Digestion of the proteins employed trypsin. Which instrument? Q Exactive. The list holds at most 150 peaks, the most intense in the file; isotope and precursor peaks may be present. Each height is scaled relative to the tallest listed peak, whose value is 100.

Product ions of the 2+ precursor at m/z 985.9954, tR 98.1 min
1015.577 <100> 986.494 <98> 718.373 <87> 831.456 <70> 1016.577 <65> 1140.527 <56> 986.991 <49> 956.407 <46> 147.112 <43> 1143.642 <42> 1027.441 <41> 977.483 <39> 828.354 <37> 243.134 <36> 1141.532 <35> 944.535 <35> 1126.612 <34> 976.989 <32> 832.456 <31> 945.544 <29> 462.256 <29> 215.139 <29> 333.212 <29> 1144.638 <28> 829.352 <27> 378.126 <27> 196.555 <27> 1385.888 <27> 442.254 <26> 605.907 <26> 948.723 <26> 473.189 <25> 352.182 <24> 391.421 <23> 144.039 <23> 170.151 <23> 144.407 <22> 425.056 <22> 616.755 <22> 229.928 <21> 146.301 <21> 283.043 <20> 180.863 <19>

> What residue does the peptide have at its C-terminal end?
The residue is lysine (K).

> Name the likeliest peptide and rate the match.
ELFDDAHQAILGAQESVK
Reliability: confident

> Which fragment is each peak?
147.112 y1 +K, 333.212 y3 +SV, 462.256 y4 +E, 718.373 y7 +GAQ, 831.456 y8 +L, 944.535 y9 +I, 1015.577 y10 +A, 1143.642 y11 +Q, 243.134 b2 +EL, 828.354 b7, 956.407 b8 +Q, 1027.441 b9 +A, 1140.527 b10 +I, 1126.612 y11-NH3, 215.139 a2, 976.989 parent-H2O++, 378.126 int. FDD, 829.352 b7 isotope, 832.456 y8 isotope, 945.544 y9 isotope, 977.483 parent-H2O++ isotope, 1016.577 y10 isotope, 1141.532 b10 isotope, 1144.638 y11 isotope

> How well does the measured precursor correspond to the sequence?
The theoretical m/z is 985.9945, which gives an error of +0.9 ppm.

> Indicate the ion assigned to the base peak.
m/z 1015.577: y10, the last 10 residues (AILGAQESVK), charge 1+.